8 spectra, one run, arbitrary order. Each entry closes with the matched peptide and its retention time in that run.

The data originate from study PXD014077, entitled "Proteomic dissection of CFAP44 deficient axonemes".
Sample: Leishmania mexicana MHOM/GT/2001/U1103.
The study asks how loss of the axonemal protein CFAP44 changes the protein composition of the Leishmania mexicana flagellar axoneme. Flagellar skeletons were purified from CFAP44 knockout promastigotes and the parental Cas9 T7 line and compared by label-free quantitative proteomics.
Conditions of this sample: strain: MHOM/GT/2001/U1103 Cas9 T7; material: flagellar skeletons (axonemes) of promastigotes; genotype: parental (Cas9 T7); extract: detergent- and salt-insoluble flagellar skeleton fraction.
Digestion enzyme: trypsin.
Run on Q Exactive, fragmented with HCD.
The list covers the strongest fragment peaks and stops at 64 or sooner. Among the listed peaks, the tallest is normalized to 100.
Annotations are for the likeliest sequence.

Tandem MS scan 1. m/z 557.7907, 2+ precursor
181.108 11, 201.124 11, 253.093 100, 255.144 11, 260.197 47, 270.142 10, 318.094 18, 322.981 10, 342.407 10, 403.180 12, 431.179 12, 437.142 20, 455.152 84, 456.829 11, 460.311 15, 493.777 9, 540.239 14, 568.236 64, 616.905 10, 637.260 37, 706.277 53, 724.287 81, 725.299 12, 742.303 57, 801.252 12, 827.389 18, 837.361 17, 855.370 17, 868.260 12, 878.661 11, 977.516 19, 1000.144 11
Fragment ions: 260.197 y2, 460.311 y4, 977.516 y9, 253.093 b2, 455.152 b4, 568.236 b5, 742.303 b7, 437.142 b4-H2O, 637.260 b6-H2O, 724.287 b7-H2O, 540.239 a5, 201.124 IS internal, 318.094 DSD internal, 403.180 SDIS internal, 431.179 DSDI internal
Putative peptide: HDSDISSLLK, 0.99
Elution time: 39.9 minutes

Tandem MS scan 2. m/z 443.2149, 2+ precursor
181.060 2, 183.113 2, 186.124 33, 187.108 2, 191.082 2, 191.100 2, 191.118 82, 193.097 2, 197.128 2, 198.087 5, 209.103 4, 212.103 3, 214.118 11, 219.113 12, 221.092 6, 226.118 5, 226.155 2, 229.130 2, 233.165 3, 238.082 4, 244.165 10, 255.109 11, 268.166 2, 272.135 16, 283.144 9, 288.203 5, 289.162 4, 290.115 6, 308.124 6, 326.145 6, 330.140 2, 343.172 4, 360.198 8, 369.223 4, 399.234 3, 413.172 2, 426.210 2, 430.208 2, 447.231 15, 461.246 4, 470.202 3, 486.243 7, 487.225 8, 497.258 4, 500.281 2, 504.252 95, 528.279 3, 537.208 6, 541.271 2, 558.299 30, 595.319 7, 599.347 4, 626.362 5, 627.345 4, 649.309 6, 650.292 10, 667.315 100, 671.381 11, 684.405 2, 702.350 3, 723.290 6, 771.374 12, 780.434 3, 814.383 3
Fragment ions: 289.162 y2, 360.198 y3, 447.231 y4, 504.252 y5, 667.315 y6, 814.383 y7, 219.113 b2, 272.135 y2-NH3, 343.172 y3-NH3, 430.208 y4-NH3, 486.243 y5-H2O, 487.225 y5-NH3, 649.309 y6-H2O, 650.292 y6-NH3, 191.118 a2, 193.097 YG-CO internal, 221.092 YG internal, 290.115 YGS-H2O internal, 308.124 YGS internal, 330.140 GSAN internal
Putative peptide: AFYGSANR, 0.99
Elution time: 21.9 minutes

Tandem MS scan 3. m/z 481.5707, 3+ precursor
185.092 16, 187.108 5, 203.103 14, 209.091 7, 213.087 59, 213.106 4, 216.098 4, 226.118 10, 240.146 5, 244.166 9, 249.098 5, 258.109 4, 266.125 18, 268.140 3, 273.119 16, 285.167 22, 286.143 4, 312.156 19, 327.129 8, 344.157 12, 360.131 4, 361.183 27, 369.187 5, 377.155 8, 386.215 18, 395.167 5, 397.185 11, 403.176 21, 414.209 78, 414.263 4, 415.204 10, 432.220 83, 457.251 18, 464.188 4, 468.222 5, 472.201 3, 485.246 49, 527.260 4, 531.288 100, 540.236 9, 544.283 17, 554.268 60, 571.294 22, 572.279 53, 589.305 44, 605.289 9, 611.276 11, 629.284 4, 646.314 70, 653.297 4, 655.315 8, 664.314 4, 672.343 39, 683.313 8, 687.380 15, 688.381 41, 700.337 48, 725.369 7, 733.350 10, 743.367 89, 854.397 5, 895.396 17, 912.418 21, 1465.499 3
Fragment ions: 361.183 y3, 432.220 y4, 531.288 y5, 646.314 y6, 743.367 y7, 285.167 b2, 414.209 b3, 485.246 b4, 572.279 b5, 700.337 b6, 912.418 b8, 273.119 y2-NH3, 344.157 y3-NH3, 629.284 y6-NH3, 854.397 y8-NH3, 268.140 b2-NH3, 397.185 b3-NH3, 468.222 b4-NH3, 554.268 b5-H2O, 683.313 b6-NH3, 895.396 b8-NH3, 386.215 a3, 457.251 a4, 544.283 a5, 672.343 a6, 185.092 PD-CO internal, 213.087 PD internal, 216.098 SQ internal, 226.118 QP internal, 258.109 QE internal, 312.156 PDV internal
Putative peptide: RQEASQPDVAADR, 0.99
Elution time: 16.3 minutes

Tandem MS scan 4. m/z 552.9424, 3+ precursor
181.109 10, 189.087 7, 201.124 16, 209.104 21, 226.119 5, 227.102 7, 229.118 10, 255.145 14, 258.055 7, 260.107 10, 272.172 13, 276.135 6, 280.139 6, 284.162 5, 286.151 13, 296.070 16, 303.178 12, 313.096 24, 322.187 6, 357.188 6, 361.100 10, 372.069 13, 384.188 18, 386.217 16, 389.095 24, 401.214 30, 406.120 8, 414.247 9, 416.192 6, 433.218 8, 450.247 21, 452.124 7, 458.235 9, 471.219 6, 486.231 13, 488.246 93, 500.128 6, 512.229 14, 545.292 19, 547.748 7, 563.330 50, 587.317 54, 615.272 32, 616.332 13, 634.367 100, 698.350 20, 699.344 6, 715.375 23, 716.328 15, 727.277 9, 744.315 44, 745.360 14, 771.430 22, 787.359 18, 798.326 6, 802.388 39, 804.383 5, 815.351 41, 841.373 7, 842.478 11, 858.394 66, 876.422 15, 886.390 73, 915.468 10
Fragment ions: 303.178 y2, 450.247 y3, 563.330 y4, 634.367 y5, 771.430 y6, 386.217 y6 2+, 357.188 b3, 486.231 b4, 615.272 b5, 744.315 b6, 815.351 b7, 886.390 b8, 512.229 b9 2+, 547.748 b10 2+, 286.151 y2-NH3, 433.218 y3-NH3, 798.326 b7-NH3, 458.235 a4, 787.359 a7, 858.394 a8, 280.139 AAH internal, 322.187 HAL internal
Putative peptide: RAEEEEAAHALFQR, 0.99
Elution time: 33.5 minutes

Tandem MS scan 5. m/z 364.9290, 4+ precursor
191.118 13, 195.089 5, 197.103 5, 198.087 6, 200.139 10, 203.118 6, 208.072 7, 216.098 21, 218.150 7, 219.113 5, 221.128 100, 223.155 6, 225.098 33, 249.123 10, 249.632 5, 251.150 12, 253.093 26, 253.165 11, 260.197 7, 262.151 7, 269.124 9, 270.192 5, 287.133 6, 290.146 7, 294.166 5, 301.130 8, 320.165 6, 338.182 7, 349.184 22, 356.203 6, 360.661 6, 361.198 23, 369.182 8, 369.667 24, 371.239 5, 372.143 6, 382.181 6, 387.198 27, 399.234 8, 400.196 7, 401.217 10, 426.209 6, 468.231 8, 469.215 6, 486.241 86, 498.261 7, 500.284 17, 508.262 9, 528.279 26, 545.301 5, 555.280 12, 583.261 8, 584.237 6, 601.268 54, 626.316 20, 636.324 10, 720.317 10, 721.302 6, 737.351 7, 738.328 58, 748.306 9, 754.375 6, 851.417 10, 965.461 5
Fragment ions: 262.151 y2, 349.184 y3, 486.241 y4, 601.268 y5, 738.328 y6, 369.667 y6 2+, 851.417 y7, 426.209 y7 2+, 965.461 y8, 249.123 b2, 468.231 y4-H2O, 469.215 y4-NH3, 583.261 y5-H2O, 584.237 y5-NH3, 720.317 y6-H2O, 721.302 y6-NH3, 360.661 y6-H2O 2+, 221.128 a2, 191.118 FA-CO internal, 197.103 HS-CO internal, 198.087 TN-H2O internal, 216.098 TN internal, 219.113 FA internal, 223.155 IH-CO internal, 225.098 HS internal, 251.150 IH internal, 253.093 HD internal, 269.124 ATN-H2O internal, 287.133 ATN internal
Putative peptide: TFAATNIHDHSSR, 0.99
Elution time: 18.3 minutes

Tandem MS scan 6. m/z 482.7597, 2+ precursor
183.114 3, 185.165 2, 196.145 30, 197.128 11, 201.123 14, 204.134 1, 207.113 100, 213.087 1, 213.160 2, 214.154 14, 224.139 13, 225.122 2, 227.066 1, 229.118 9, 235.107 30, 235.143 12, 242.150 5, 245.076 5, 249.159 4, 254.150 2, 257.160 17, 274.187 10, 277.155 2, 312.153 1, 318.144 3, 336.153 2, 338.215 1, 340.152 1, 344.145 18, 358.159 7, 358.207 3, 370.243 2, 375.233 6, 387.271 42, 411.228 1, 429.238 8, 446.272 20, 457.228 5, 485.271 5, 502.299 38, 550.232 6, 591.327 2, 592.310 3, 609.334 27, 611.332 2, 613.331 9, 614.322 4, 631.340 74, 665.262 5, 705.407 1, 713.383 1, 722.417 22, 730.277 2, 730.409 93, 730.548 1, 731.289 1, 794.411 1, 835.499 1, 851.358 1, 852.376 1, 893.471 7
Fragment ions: 274.187 y2, 387.271 y3, 502.299 y4, 631.340 y5, 730.409 y6, 893.471 y7, 235.107 b2, 257.160 y2-NH3, 370.243 y3-NH3, 485.271 y4-NH3, 613.331 y5-H2O, 713.383 y6-NH3, 207.113 a2, 185.165 IV-CO internal, 201.123 VE-CO internal, 213.160 IV internal, 227.066 ED-H2O internal, 229.118 VE internal, 245.076 ED internal, 340.152 EDI-H2O internal, 344.145 VED internal, 358.159 EDI internal, 457.228 VEDI internal
Putative peptide: AYVEDIVR, 0.99
Elution time: 38.0 minutes

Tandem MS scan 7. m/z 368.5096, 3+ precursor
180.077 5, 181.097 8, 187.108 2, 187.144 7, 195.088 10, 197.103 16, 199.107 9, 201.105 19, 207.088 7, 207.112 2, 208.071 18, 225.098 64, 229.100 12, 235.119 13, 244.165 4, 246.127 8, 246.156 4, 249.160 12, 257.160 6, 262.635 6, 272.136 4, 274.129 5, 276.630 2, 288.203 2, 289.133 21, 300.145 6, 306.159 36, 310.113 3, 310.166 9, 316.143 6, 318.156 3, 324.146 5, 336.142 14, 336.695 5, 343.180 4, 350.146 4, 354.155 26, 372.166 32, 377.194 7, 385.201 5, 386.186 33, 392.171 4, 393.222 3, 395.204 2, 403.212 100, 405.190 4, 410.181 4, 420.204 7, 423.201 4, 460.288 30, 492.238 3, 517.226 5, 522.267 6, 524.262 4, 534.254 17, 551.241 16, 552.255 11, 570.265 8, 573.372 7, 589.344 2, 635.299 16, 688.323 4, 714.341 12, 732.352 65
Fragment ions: 306.159 y2, 403.212 y3, 534.254 y4, 635.299 y5, 318.156 y5 2+, 732.352 y6, 372.166 b3, 570.265 b5, 289.133 y2-NH3, 385.201 y3-H2O, 386.186 y3-NH3, 517.226 y4-NH3, 714.341 y6-H2O, 354.155 b3-H2O, 552.255 b5-H2O, 276.630 b5-H2O 2+, 207.112 a2, 181.097 PT-H2O internal, 197.103 SH-CO internal, 199.107 PT internal, 201.105 MP-CO internal, 207.088 SH-H2O internal, 225.098 SH internal, 229.100 MP internal, 235.119 HP internal, 423.201 SHPT internal
Putative peptide: FSHPTMPMR, 0.99
Elution time: 30.9 minutes

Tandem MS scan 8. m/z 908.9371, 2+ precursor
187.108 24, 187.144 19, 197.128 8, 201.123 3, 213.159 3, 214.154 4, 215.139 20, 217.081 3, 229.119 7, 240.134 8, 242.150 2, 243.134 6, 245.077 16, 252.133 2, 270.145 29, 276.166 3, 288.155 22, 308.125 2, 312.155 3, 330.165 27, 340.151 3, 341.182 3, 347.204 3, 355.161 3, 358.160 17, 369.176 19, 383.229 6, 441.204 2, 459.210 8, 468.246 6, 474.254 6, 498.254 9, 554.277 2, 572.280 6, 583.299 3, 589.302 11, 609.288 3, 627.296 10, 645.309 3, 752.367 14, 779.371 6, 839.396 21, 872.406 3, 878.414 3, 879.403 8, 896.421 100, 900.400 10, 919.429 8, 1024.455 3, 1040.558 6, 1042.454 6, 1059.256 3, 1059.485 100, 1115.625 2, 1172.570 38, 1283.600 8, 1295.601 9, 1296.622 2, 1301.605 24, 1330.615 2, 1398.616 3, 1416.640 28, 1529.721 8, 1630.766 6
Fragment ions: 276.166 y2, 347.204 y3, 589.302 y5, 752.367 y6, 839.396 y7, 896.421 y8, 1059.485 y9, 1172.570 y10, 1301.605 y11, 1416.640 y12, 1529.721 y13, 1630.766 y14, 187.108 b2, 288.155 b3, 645.309 b6, 572.280 y5-NH3, 878.414 y8-H2O, 879.403 y8-NH3, 1042.454 y9-NH3, 1283.600 y11-H2O, 1398.616 y12-H2O, 270.145 b3-H2O, 383.229 b4-H2O, 498.254 b5-H2O, 627.296 b6-H2O, 187.144 TL-CO internal, 197.128 TL-H2O internal, 201.123 VT internal, 215.139 TL internal, 217.081 DE-CO internal, 229.119 LD internal, 243.134 EL internal, 245.077 DE internal, 308.125 YGS internal, 312.155 TLD-H2O internal, 330.165 TLD internal, 340.151 LDE-H2O internal, 358.160 LDE internal, 459.210 TLDE internal
Putative peptide: SVTLDELYGSYNQATR, 0.99
Elution time: 54.2 minutes